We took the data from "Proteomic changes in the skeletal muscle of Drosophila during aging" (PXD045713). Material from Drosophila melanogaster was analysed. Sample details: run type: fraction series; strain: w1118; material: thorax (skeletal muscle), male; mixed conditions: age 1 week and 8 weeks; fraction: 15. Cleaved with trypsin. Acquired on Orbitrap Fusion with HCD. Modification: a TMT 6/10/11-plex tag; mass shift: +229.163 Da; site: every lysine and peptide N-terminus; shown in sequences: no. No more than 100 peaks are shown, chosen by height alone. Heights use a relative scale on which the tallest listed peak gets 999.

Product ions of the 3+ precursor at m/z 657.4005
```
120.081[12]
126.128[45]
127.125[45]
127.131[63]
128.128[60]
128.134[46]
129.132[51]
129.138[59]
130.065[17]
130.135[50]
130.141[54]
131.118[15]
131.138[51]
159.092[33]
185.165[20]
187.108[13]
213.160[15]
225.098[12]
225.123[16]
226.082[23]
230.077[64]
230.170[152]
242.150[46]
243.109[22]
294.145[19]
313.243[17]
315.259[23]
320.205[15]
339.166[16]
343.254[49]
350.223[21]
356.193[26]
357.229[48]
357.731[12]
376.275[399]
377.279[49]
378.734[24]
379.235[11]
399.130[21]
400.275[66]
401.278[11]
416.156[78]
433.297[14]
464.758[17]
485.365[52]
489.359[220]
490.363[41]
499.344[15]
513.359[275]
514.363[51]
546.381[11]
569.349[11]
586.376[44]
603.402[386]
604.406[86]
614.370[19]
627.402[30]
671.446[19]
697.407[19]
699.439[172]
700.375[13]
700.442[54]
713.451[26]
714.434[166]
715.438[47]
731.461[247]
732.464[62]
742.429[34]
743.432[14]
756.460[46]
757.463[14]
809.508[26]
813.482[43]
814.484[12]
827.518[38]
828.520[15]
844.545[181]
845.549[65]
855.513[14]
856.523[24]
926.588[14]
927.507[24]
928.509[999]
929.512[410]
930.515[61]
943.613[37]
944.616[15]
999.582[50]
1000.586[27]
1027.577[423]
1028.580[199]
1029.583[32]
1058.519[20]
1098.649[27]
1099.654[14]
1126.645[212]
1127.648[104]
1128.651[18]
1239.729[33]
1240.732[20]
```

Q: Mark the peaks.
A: 376.275 -> y1, 489.359 -> y2, 603.402 -> y3, 731.461 -> y4, 844.545 -> y5, 943.613 -> y6, 343.254 -> b1, 400.275 -> b2, 513.359 -> b3, 699.439 -> b4, 756.460 -> b5, 813.482 -> b6, 928.509 -> b7, 1027.577 -> b8, 1126.645 -> b9, 1239.729 -> b10, 586.376 -> y3-NH3, 713.451 -> y4-H2O, 714.434 -> y4-NH3, 827.518 -> y5-NH3, 926.588 -> y6-NH3, 315.259 -> a1, 485.365 -> a3, 671.446 -> a4, 999.582 -> a8, 1098.649 -> a9, 185.165 -> internal VL-CO, 213.160 -> internal VL, 230.077 -> internal GGD, 242.150 -> internal LQ, 243.109 -> internal QN, 356.193 -> internal LQN, 416.156 -> internal WGGD, 159.092 -> imm W, 230.170 -> intact tag, 126.128 -> reporter ion, 127.125 -> reporter ion, 127.131 -> reporter ion, 128.128 -> reporter ion, 128.134 -> reporter ion, 129.132 -> reporter ion, 129.138 -> reporter ion, 130.135 -> reporter ion, 130.141 -> reporter ion, 131.138 -> reporter ion, 377.279 -> y1 M+1, 401.278 -> b2 M+1, 490.363 -> y2 M+1, 514.363 -> b3 M+1, 604.406 -> y3 M+1, 700.442 -> b4 M+1, 715.438 -> y4-NH3 M+1, 732.464 -> y4 M+1, 757.463 -> b5 M+1, 814.484 -> b6 M+1, 828.520 -> y5-NH3 M+1, 845.549 -> y5 M+1, 929.512 -> b7 M+1, 930.515 -> b7 M+2, 944.616 -> y6 M+1, 1000.586 -> a8 M+1, 1028.580 -> b8 M+1, 1029.583 -> b8 M+2, 1099.654 -> a9 M+1, 1127.648 -> b9 M+1, 1128.651 -> b9 M+2, 1240.732 -> b10 M+1

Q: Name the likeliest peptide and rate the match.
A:
1. IGIWGGDVVLQNLK: confident

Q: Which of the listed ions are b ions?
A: b1, b2, b3, b4, b5, b6, b7, b8, b9 and b10.